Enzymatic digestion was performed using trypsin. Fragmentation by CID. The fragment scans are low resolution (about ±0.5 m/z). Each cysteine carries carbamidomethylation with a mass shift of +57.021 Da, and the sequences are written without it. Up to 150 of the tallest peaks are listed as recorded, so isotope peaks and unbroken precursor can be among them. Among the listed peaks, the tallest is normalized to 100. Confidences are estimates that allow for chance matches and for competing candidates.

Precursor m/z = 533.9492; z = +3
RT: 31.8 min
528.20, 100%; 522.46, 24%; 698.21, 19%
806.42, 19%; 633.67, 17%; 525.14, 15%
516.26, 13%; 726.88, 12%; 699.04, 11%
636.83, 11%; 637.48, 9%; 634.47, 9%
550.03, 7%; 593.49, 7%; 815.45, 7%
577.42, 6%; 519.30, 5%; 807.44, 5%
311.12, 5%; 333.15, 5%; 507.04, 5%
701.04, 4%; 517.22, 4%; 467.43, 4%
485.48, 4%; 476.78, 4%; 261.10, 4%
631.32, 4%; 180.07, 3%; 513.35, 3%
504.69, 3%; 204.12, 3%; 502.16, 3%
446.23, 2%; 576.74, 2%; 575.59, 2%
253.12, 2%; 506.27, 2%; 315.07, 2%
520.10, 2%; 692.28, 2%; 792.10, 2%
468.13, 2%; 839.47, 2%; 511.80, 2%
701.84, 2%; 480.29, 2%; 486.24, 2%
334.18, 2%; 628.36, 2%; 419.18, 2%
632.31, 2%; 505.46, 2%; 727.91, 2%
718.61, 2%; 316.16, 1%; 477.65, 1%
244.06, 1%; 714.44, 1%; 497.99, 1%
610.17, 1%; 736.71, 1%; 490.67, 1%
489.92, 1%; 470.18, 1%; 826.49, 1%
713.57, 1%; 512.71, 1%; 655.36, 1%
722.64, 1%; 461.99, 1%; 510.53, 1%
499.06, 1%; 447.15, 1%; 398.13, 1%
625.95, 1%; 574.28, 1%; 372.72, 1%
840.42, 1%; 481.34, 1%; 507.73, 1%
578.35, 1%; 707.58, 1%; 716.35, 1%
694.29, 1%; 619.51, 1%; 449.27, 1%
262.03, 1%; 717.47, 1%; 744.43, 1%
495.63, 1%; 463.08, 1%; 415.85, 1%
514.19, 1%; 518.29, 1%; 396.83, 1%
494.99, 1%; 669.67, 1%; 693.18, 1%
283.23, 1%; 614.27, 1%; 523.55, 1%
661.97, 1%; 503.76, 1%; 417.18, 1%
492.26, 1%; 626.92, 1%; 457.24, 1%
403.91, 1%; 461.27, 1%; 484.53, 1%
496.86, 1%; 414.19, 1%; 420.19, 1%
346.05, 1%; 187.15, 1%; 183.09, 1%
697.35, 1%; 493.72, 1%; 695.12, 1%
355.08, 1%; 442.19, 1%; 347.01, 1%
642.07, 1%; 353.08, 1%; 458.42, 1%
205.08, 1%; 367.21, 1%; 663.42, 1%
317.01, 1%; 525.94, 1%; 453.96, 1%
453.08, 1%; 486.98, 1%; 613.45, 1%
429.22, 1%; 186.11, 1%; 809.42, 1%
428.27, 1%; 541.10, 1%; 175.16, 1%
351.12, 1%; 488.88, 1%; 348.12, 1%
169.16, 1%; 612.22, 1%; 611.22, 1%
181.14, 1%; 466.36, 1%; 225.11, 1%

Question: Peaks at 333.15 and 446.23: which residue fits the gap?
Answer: The gap amounts to 113.08; the matching residue is leucine or isoleucine (L/I) at residue mass 113.08.

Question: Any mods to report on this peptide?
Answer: Nope.

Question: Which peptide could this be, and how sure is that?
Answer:
1. QAQSSKPEIGQLADK (99%)

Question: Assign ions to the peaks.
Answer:
y3: 333.15
y4: 446.23
y6: 631.32
y10++: 550.03
y11++: 593.49
y12++: 636.83
y13++: 701.04
b5: 502.16
y3-H2O: 315.07
b3-NH3: 311.12
p-H2O+++: 528.20
y6 isotope: 632.31